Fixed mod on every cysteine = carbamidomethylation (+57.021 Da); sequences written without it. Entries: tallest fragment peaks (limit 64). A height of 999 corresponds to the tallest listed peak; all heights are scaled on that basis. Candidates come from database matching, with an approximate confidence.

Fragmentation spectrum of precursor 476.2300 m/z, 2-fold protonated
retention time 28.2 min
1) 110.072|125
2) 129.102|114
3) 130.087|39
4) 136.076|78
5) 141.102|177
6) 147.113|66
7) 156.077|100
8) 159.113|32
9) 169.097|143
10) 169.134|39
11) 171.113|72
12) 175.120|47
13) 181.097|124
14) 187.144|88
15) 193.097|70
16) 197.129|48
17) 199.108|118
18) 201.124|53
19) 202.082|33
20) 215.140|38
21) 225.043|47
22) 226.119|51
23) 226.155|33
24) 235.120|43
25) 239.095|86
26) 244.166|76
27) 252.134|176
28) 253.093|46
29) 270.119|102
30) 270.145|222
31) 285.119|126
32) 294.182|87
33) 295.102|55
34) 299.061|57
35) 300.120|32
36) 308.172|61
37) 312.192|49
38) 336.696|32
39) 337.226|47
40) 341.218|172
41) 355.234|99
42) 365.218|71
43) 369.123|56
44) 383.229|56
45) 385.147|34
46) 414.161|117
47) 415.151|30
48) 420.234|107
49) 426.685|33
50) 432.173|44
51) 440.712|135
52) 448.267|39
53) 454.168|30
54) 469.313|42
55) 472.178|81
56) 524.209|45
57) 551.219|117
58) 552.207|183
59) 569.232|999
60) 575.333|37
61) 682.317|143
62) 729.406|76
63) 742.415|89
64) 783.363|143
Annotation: 156.077 -> y1, 270.119 -> y2, 385.147 -> y3, 472.178 -> y4, 569.232 -> y5, 285.119 -> y5^2, 682.317 -> y6, 783.363 -> y7, 440.712 -> y8^2, 169.097 -> b2, 270.145 -> b3, 383.229 -> b4, 253.093 -> y2-NH3, 454.168 -> y4-H2O, 551.219 -> y5-H2O, 552.207 -> y5-NH3, 252.134 -> b3-H2O, 365.218 -> b4-H2O, 141.102 -> a2, 355.234 -> a4, 171.113 -> int. PT-CO, 181.097 -> int. PT-H2O, 187.144 -> int. TL-CO, 197.129 -> int. TL-H2O, 199.108 -> int. PT, 215.140 -> int. TL, 294.182 -> int. PTL-H2O, 300.120 -> int. PSD, 312.192 -> int. PTL, 414.161 -> int. PSDN, 110.072 -> H immonium
Match: APTLPSDNH [0.99]
Modified residues: none | Elemental formula: C40H62N12O15 | Error: -0.3 ppm | Matched intensity: 68% | Backbone bonds with an ion: 8 of 8 | Protein: Ataxin-1 (ATXN1, P54253) | Location: 30-38 | Residues whose order the peaks leave open: none

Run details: Organism: Homo sapiens. Fragmentation method: HCD.